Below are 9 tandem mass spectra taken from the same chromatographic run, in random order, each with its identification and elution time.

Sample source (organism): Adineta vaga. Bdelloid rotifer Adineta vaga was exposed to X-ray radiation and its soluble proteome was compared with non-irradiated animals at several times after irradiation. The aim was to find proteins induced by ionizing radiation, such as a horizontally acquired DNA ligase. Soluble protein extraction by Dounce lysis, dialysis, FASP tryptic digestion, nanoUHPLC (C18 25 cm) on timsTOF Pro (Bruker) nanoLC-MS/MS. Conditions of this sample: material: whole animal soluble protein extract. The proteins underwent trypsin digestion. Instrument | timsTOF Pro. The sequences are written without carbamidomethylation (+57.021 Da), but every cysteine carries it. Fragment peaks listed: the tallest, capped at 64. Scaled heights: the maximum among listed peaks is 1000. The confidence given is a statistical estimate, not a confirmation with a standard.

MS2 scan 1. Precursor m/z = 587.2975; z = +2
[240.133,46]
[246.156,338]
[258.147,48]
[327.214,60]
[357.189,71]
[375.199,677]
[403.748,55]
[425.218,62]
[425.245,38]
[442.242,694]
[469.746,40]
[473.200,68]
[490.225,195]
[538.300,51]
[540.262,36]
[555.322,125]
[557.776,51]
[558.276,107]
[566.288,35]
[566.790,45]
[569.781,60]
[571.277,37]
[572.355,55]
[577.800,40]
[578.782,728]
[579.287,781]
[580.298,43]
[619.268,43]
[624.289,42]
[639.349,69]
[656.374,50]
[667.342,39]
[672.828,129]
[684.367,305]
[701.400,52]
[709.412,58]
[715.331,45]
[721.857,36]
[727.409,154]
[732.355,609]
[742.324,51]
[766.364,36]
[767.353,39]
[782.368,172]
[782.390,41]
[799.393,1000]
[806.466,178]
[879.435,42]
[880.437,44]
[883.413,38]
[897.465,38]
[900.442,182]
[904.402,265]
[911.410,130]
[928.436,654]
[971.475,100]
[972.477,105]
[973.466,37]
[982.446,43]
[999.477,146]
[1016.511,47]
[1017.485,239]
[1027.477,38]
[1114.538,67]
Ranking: {"RLGDLEDEAR": "99%"}
Peaks accounted for:
[240.133,46] n/a
[246.156,338] y2
[258.147,48] n/a
[327.214,60] b3
[357.189,71] y3-18
[375.199,677] y3
[403.748,55] n/a
[425.218,62] b4-17
[425.245,38] n/a
[442.242,694] b4
[469.746,40] n/a
[473.200,68] y4-17
[490.225,195] y4
[538.300,51] b5-17
[540.262,36] n/a
[555.322,125] b5
[557.776,51] n/a
[558.276,107] n/a
[566.288,35] n/a
[566.790,45] n/a
[569.781,60] n/a
[571.277,37] n/a
[572.355,55] n/a
[577.800,40] n/a
[578.782,728] precursor-17^2
[579.287,781] precursor-17^2 M+1
[580.298,43] n/a
[619.268,43] y5
[624.289,42] n/a
[639.349,69] n/a
[656.374,50] a6
[667.342,39] b6-17
[672.828,129] n/a
[684.367,305] b6
[701.400,52] n/a
[709.412,58] n/a
[715.331,45] y6-17
[721.857,36] n/a
[727.409,154] n/a
[732.355,609] y6
[742.324,51] n/a
[766.364,36] n/a
[767.353,39] n/a
[782.368,172] b7-17
[782.390,41] n/a
[799.393,1000] b7
[806.466,178] n/a
[879.435,42] n/a
[880.437,44] n/a
[883.413,38] n/a
[897.465,38] n/a
[900.442,182] a8
[904.402,265] y8
[911.410,130] b8-17
[928.436,654] b8
[971.475,100] a9
[972.477,105] a9 M+1
[973.466,37] n/a
[982.446,43] b9-17
[999.477,146] b9
[1016.511,47] n/a
[1017.485,239] y9
[1027.477,38] n/a
[1114.538,67] n/a
RT: 22.2 min

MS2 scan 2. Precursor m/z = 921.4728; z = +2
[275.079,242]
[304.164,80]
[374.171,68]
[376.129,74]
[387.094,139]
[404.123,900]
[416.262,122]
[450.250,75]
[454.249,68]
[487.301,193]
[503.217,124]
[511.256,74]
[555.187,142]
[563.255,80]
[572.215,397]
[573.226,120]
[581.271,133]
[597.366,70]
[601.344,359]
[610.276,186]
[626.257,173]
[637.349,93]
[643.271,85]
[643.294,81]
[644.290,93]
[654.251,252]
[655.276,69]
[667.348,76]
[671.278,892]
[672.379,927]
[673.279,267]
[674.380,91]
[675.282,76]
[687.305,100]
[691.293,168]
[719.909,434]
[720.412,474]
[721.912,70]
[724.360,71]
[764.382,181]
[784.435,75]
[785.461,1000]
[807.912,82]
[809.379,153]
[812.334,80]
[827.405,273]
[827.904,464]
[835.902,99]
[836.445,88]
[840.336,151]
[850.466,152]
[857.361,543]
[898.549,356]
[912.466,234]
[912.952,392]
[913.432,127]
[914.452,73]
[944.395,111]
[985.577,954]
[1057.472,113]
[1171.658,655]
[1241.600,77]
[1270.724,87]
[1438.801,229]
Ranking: {"CNEPAVWSILANAQIR": "99%"}
Peaks accounted for:
[275.079,242] b2
[304.164,80] n/a
[374.171,68] n/a
[376.129,74] a3
[387.094,139] b3-17
[404.123,900] b3
[416.262,122] y3
[450.250,75] n/a
[454.249,68] n/a
[487.301,193] y4
[503.217,124] n/a
[511.256,74] n/a
[555.187,142] b5-17
[563.255,80] n/a
[572.215,397] b5
[573.226,120] n/a
[581.271,133] n/a
[597.366,70] n/a
[601.344,359] y5
[610.276,186] n/a
[626.257,173] n/a
[637.349,93] n/a
[643.271,85] n/a
[643.294,81] n/a
[644.290,93] n/a
[654.251,252] b6-17
[655.276,69] n/a
[667.348,76] n/a
[671.278,892] b6
[672.379,927] y6
[673.279,267] n/a
[674.380,91] n/a
[675.282,76] n/a
[687.305,100] n/a
[691.293,168] n/a
[719.909,434] y13^2
[720.412,474] y13^2 M+1
[721.912,70] n/a
[724.360,71] n/a
[764.382,181] n/a
[784.435,75] y14^2
[785.461,1000] y7
[807.912,82] n/a
[809.379,153] n/a
[812.334,80] n/a
[827.405,273] n/a
[827.904,464] n/a
[835.902,99] n/a
[836.445,88] n/a
[840.336,151] b7-17
[850.466,152] n/a
[857.361,543] b7
[898.549,356] y8
[912.466,234] precursor-18^2
[912.952,392] precursor-17^2
[913.432,127] n/a
[914.452,73] n/a
[944.395,111] b8
[985.577,954] y9
[1057.472,113] b9
[1171.658,655] y10
[1241.600,77] b11
[1270.724,87] y11
[1438.801,229] y13
RT: 82.6 min

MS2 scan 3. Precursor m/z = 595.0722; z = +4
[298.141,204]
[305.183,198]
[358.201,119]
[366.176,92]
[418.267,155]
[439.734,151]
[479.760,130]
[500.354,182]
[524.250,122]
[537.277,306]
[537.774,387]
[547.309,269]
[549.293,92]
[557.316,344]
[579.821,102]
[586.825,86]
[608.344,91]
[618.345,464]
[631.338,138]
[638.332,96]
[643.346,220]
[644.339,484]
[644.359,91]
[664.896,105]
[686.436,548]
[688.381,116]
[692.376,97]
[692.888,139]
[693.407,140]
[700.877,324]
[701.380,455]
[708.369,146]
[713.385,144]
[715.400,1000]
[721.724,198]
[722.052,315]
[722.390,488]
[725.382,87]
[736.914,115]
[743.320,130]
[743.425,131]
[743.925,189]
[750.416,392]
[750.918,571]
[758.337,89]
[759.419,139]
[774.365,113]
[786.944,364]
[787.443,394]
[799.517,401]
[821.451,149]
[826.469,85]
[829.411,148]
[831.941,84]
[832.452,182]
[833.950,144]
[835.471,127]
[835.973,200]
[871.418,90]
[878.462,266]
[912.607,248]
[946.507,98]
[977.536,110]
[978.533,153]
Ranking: {"TLTAVHDAILHDLVYPAEITGK": "99%"}
Peaks accounted for:
[298.141,204] PAE internal
[305.183,198] y3
[358.201,119] y7^2
[366.176,92] LHD internal
[418.267,155] y4
[439.734,151] y8^2
[479.760,130] n/a
[500.354,182] n/a
[524.250,122] n/a
[537.277,306] n/a
[537.774,387] n/a
[547.309,269] y5
[549.293,92] n/a
[557.316,344] n/a
[579.821,102] n/a
[586.825,86] b11^2
[608.344,91] n/a
[618.345,464] y6
[631.338,138] y17^3
[638.332,96] n/a
[643.346,220] n/a
[644.339,484] b12^2
[644.359,91] n/a
[664.896,105] n/a
[686.436,548] n/a
[688.381,116] n/a
[692.376,97] n/a
[692.888,139] n/a
[693.407,140] n/a
[700.877,324] b13^2
[701.380,455] b13^2 M+1
[708.369,146] n/a
[713.385,144] n/a
[715.400,1000] y7
[721.724,198] y20^3
[722.052,315] n/a
[722.390,488] n/a
[725.382,87] b20^3
[736.914,115] n/a
[743.320,130] n/a
[743.425,131] n/a
[743.925,189] n/a
[750.416,392] b14^2
[750.918,571] b14^2 M+1
[758.337,89] n/a
[759.419,139] y21^3
[774.365,113] n/a
[786.944,364] n/a
[787.443,394] n/a
[799.517,401] n/a
[821.451,149] n/a
[826.469,85] n/a
[829.411,148] n/a
[831.941,84] b15^2
[832.452,182] n/a
[833.950,144] n/a
[835.471,127] n/a
[835.973,200] n/a
[871.418,90] n/a
[878.462,266] y8
[912.607,248] n/a
[946.507,98] y17^2
[977.536,110] y9
[978.533,153] n/a
RT: 75.6 min

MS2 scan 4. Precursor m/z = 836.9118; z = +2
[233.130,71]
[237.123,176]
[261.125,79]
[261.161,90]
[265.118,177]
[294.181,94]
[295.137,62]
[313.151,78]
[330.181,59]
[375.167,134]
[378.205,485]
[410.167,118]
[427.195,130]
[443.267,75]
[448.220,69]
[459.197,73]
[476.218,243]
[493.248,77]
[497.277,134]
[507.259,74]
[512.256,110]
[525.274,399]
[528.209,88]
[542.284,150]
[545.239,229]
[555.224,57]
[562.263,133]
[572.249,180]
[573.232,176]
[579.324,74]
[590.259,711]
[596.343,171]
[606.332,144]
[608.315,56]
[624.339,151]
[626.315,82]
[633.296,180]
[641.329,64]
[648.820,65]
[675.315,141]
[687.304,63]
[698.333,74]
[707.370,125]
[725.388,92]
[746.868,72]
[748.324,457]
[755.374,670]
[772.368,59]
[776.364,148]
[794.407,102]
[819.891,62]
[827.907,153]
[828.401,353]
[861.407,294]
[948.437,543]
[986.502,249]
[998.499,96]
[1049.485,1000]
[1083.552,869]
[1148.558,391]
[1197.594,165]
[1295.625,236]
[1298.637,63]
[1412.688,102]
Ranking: {"YPNTNPPITYSMFK": "99%"}
Peaks accounted for:
[233.130,71] a2
[237.123,176] TY-28 internal
[261.125,79] b2
[261.161,90] n/a
[265.118,177] TY internal
[294.181,94] y2
[295.137,62] n/a
[313.151,78] PNT internal
[330.181,59] n/a
[375.167,134] b3
[378.205,485] ITY internal
[410.167,118] n/a
[427.195,130] PNTN internal
[443.267,75] n/a
[448.220,69] a4
[459.197,73] n/a
[476.218,243] b4
[493.248,77] n/a
[497.277,134] n/a
[507.259,74] n/a
[512.256,110] y4
[525.274,399] n/a
[528.209,88] n/a
[542.284,150] y9^2
[545.239,229] n/a
[555.224,57] n/a
[562.263,133] a5
[572.249,180] b5-18
[573.232,176] b5-17
[579.324,74] n/a
[590.259,711] b5
[596.343,171] n/a
[606.332,144] n/a
[608.315,56] n/a
[624.339,151] n/a
[626.315,82] n/a
[633.296,180] n/a
[641.329,64] n/a
[648.820,65] n/a
[675.315,141] y5
[687.304,63] b6
[698.333,74] y12-17^2
[707.370,125] n/a
[725.388,92] n/a
[746.868,72] y13-17^2
[748.324,457] n/a
[755.374,670] y13^2
[772.368,59] n/a
[776.364,148] y6
[794.407,102] n/a
[819.891,62] n/a
[827.907,153] precursor-18^2
[828.401,353] precursor-17^2
[861.407,294] n/a
[948.437,543] n/a
[986.502,249] y8
[998.499,96] b9
[1049.485,1000] n/a
[1083.552,869] y9
[1148.558,391] n/a
[1197.594,165] y10
[1295.625,236] n/a
[1298.637,63] y11
[1412.688,102] y12
RT: 61.2 min

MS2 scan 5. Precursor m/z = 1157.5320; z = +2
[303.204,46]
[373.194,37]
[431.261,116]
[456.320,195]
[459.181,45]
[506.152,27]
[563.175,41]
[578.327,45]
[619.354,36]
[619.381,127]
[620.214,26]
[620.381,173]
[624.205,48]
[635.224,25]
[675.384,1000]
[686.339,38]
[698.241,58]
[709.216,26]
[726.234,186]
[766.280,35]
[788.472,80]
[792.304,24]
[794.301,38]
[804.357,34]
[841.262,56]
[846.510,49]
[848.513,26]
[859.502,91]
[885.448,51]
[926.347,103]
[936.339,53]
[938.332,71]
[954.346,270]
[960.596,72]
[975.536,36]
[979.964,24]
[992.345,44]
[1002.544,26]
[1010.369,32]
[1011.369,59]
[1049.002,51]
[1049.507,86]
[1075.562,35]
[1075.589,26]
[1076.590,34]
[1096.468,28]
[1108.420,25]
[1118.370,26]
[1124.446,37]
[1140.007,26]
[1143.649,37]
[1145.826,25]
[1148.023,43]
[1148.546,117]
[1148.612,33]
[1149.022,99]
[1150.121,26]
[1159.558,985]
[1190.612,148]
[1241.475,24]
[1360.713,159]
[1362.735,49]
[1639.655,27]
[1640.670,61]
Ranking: {"GCCQGYDIGLDTDALPFGAVGK": "99%"}
Peaks accounted for:
[303.204,46] y3
[373.194,37] n/a
[431.261,116] y5
[456.320,195] n/a
[459.181,45] n/a
[506.152,27] b4
[563.175,41] b5
[578.327,45] y6
[619.354,36] n/a
[619.381,127] n/a
[620.214,26] n/a
[620.381,173] n/a
[624.205,48] n/a
[635.224,25] n/a
[675.384,1000] y7
[686.339,38] n/a
[698.241,58] a6
[709.216,26] b6-17
[726.234,186] b6
[766.280,35] n/a
[788.472,80] y8
[792.304,24] n/a
[794.301,38] n/a
[804.357,34] n/a
[841.262,56] b7
[846.510,49] n/a
[848.513,26] n/a
[859.502,91] y9
[885.448,51] n/a
[926.347,103] a8
[936.339,53] b8-18
[938.332,71] n/a
[954.346,270] b8
[960.596,72] n/a
[975.536,36] n/a
[979.964,24] n/a
[992.345,44] n/a
[1002.544,26] n/a
[1010.369,32] n/a
[1011.369,59] b9
[1049.002,51] y20^2
[1049.507,86] y20^2 M+1
[1075.562,35] n/a
[1075.589,26] y11
[1076.590,34] y11 M+1
[1096.468,28] n/a
[1108.420,25] n/a
[1118.370,26] n/a
[1124.446,37] b10
[1140.007,26] n/a
[1143.649,37] n/a
[1145.826,25] n/a
[1148.023,43] n/a
[1148.546,117] n/a
[1148.612,33] n/a
[1149.022,99] precursor-17^2
[1150.121,26] n/a
[1159.558,985] n/a
[1190.612,148] y12
[1241.475,24] n/a
[1360.713,159] y14
[1362.735,49] n/a
[1639.655,27] b15
[1640.670,61] n/a
RT: 81.4 min

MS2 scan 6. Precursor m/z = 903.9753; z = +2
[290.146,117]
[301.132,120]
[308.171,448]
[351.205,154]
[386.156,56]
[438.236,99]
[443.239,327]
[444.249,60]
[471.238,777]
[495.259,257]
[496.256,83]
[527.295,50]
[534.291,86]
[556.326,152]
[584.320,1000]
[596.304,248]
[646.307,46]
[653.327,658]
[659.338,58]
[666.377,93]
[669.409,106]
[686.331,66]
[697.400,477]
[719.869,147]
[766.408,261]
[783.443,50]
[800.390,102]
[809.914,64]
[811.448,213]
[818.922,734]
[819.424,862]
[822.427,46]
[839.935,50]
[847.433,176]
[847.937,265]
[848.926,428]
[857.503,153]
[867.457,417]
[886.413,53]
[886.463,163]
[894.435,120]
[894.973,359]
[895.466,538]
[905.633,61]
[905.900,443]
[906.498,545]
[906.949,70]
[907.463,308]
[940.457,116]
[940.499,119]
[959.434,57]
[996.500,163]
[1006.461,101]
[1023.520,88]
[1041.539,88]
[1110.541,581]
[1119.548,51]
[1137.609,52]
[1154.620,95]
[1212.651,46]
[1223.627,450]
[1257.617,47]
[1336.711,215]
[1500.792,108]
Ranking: {"IGHYILNETLGTGSFGK": "99%"}
Peaks accounted for:
[290.146,117] n/a
[301.132,120] HY internal
[308.171,448] b3
[351.205,154] y3
[386.156,56] n/a
[438.236,99] y4
[443.239,327] a4
[444.249,60] n/a
[471.238,777] b4
[495.259,257] y5
[496.256,83] n/a
[527.295,50] HYIL internal
[534.291,86] n/a
[556.326,152] a5
[584.320,1000] b5
[596.304,248] y6
[646.307,46] n/a
[653.327,658] y7
[659.338,58] n/a
[666.377,93] n/a
[669.409,106] a6
[686.331,66] n/a
[697.400,477] b6
[719.869,147] b14-18^2
[766.408,261] y8
[783.443,50] n/a
[800.390,102] n/a
[809.914,64] y15-18^2
[811.448,213] b7
[818.922,734] y15^2
[819.424,862] y15^2 M+1
[822.427,46] n/a
[839.935,50] n/a
[847.433,176] y16^2
[847.937,265] y16^2 M+1
[848.926,428] n/a
[857.503,153] n/a
[867.457,417] y9
[886.413,53] n/a
[886.463,163] n/a
[894.435,120] n/a
[894.973,359] precursor-18^2
[895.466,538] precursor-17^2
[905.633,61] n/a
[905.900,443] n/a
[906.498,545] n/a
[906.949,70] n/a
[907.463,308] n/a
[940.457,116] n/a
[940.499,119] b8
[959.434,57] n/a
[996.500,163] y10
[1006.461,101] n/a
[1023.520,88] b9-18
[1041.539,88] b9
[1110.541,581] y11
[1119.548,51] n/a
[1137.609,52] n/a
[1154.620,95] b10
[1212.651,46] n/a
[1223.627,450] y12
[1257.617,47] n/a
[1336.711,215] y13
[1500.792,108] n/a
RT: 54.3 min

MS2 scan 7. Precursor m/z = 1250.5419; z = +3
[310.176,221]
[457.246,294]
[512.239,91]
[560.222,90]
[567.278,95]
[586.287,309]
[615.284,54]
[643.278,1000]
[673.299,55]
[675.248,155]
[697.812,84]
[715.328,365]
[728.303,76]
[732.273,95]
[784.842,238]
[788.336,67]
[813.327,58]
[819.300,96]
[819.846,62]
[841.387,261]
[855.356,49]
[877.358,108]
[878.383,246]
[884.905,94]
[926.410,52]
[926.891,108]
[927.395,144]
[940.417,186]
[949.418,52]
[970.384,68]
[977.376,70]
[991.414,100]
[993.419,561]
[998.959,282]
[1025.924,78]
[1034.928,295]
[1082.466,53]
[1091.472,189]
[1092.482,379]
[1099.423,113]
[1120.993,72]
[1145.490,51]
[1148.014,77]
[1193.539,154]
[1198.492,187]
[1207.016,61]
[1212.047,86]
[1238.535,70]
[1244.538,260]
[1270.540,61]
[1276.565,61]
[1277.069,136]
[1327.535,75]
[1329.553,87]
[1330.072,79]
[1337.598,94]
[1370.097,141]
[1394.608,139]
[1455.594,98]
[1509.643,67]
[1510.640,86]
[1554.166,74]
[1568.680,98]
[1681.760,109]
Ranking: {"ALDPDMPDDEVEQIISEVDEDGSGTVDYEEFYK": "99%"}
Peaks accounted for:
[310.176,221] y2
[457.246,294] y3
[512.239,91] b5
[560.222,90] n/a
[567.278,95] n/a
[586.287,309] y4
[615.284,54] a6
[643.278,1000] b6
[673.299,55] n/a
[675.248,155] n/a
[697.812,84] y12^2
[715.328,365] y5
[728.303,76] n/a
[732.273,95] n/a
[784.842,238] n/a
[788.336,67] n/a
[813.327,58] n/a
[819.300,96] n/a
[819.846,62] y14^2
[841.387,261] n/a
[855.356,49] b8
[877.358,108] y15^2
[878.383,246] n/a
[884.905,94] n/a
[926.410,52] n/a
[926.891,108] y16^2
[927.395,144] y16^2 M+1
[940.417,186] n/a
[949.418,52] n/a
[970.384,68] b9
[977.376,70] n/a
[991.414,100] y17^2
[993.419,561] y7
[998.959,282] n/a
[1025.924,78] y18-18^2
[1034.928,295] y18^2
[1082.466,53] y19-18^2
[1091.472,189] y19^2
[1092.482,379] y8
[1099.423,113] b10
[1120.993,72] n/a
[1145.490,51] n/a
[1148.014,77] y20^2
[1193.539,154] y9
[1198.492,187] b11
[1207.016,61] n/a
[1212.047,86] y21^2
[1238.535,70] n/a
[1244.538,260] precursor-18^3
[1270.540,61] n/a
[1276.565,61] y22^2
[1277.069,136] y22^2 M+1
[1327.535,75] b12
[1329.553,87] n/a
[1330.072,79] n/a
[1337.598,94] y11
[1370.097,141] n/a
[1394.608,139] y12
[1455.594,98] b13
[1509.643,67] y13
[1510.640,86] y13 M+1
[1554.166,74] y27^2
[1568.680,98] b14
[1681.760,109] b15
RT: 97.3 min

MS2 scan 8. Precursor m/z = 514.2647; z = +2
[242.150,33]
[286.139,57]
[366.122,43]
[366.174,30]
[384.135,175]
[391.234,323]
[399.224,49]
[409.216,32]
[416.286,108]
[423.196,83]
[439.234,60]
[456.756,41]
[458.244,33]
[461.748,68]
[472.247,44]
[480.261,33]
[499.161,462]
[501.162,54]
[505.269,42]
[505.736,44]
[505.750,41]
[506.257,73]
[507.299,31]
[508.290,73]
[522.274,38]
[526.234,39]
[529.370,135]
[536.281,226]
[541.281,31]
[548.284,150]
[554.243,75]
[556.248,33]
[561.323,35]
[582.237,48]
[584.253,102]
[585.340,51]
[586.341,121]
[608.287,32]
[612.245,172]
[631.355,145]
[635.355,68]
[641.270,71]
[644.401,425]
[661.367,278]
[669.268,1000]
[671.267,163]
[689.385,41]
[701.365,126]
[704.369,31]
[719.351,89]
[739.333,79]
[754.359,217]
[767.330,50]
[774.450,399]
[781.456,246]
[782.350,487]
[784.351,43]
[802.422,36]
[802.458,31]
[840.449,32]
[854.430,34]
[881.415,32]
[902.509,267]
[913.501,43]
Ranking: {"DMHDIGIVK": "99%"}
Peaks accounted for:
[242.150,33] n/a
[286.139,57] DIG internal
[366.122,43] b3-18
[366.174,30] n/a
[384.135,175] b3
[391.234,323] y7^2
[399.224,49] DIGI internal
[409.216,32] n/a
[416.286,108] y4
[423.196,83] HDIG internal
[439.234,60] n/a
[456.756,41] y8^2
[458.244,33] n/a
[461.748,68] n/a
[472.247,44] n/a
[480.261,33] n/a
[499.161,462] b4
[501.162,54] n/a
[505.269,42] precursor-18^2
[505.736,44] n/a
[505.750,41] precursor-17^2
[506.257,73] n/a
[507.299,31] n/a
[508.290,73] n/a
[522.274,38] n/a
[526.234,39] n/a
[529.370,135] y5
[536.281,226] n/a
[541.281,31] n/a
[548.284,150] n/a
[554.243,75] n/a
[556.248,33] n/a
[561.323,35] n/a
[582.237,48] n/a
[584.253,102] a5
[585.340,51] n/a
[586.341,121] n/a
[608.287,32] n/a
[612.245,172] b5
[631.355,145] n/a
[635.355,68] n/a
[641.270,71] a6
[644.401,425] y6
[661.367,278] n/a
[669.268,1000] b6
[671.267,163] n/a
[689.385,41] n/a
[701.365,126] n/a
[704.369,31] n/a
[719.351,89] n/a
[739.333,79] n/a
[754.359,217] a7
[767.330,50] n/a
[774.450,399] n/a
[781.456,246] y7
[782.350,487] b7
[784.351,43] n/a
[802.422,36] n/a
[802.458,31] n/a
[840.449,32] n/a
[854.430,34] n/a
[881.415,32] b8
[902.509,267] n/a
[913.501,43] n/a
RT: 31.9 min

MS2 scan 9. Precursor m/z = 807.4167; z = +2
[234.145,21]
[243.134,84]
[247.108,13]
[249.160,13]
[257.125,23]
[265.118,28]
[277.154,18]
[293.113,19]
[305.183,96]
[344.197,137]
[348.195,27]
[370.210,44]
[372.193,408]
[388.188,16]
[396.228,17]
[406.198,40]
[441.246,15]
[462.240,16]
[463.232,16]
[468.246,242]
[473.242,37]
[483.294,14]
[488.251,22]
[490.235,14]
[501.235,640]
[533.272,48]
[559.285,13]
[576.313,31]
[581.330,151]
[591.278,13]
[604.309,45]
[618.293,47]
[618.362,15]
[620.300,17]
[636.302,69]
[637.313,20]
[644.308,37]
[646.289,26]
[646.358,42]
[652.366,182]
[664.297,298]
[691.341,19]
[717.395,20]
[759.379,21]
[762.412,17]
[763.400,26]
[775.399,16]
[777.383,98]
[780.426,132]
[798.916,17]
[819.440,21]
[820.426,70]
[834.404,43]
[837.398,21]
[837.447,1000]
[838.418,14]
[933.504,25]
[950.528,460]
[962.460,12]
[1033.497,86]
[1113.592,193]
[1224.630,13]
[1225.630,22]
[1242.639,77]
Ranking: {"(-17.03)-QFIEYLGQALYASK": "99%"}
Peaks accounted for:
[234.145,21] y2
[243.134,84] IE internal
[247.108,13] n/a
[249.160,13] YL-28 internal
[257.125,23] GQA internal
[265.118,28] EY-28 internal
[277.154,18] YL internal
[293.113,19] EY internal
[305.183,96] y3
[344.197,137] a3
[348.195,27] n/a
[370.210,44] LGQA internal
[372.193,408] b3
[388.188,16] IEY-18 internal
[396.228,17] n/a
[406.198,40] IEY internal
[441.246,15] n/a
[462.240,16] n/a
[463.232,16] n/a
[468.246,242] y4
[473.242,37] a4
[483.294,14] n/a
[488.251,22] n/a
[490.235,14] n/a
[501.235,640] b4
[533.272,48] n/a
[559.285,13] n/a
[576.313,31] n/a
[581.330,151] y5
[591.278,13] n/a
[604.309,45] n/a
[618.293,47] n/a
[618.362,15] n/a
[620.300,17] n/a
[636.302,69] a5
[637.313,20] n/a
[644.308,37] n/a
[646.289,26] b5-18
[646.358,42] n/a
[652.366,182] y6
[664.297,298] b5
[691.341,19] n/a
[717.395,20] n/a
[759.379,21] b6-18
[762.412,17] y7-18
[763.400,26] y7-17
[775.399,16] n/a
[777.383,98] b6
[780.426,132] y7
[798.916,17] n/a
[819.440,21] y8-18
[820.426,70] y8-17
[834.404,43] b7
[837.398,21] n/a
[837.447,1000] y8
[838.418,14] n/a
[933.504,25] y9-17
[950.528,460] y9
[962.460,12] b8
[1033.497,86] b9
[1113.592,193] y10
[1224.630,13] y11-18
[1225.630,22] n/a
[1242.639,77] y11
RT: 96.6 min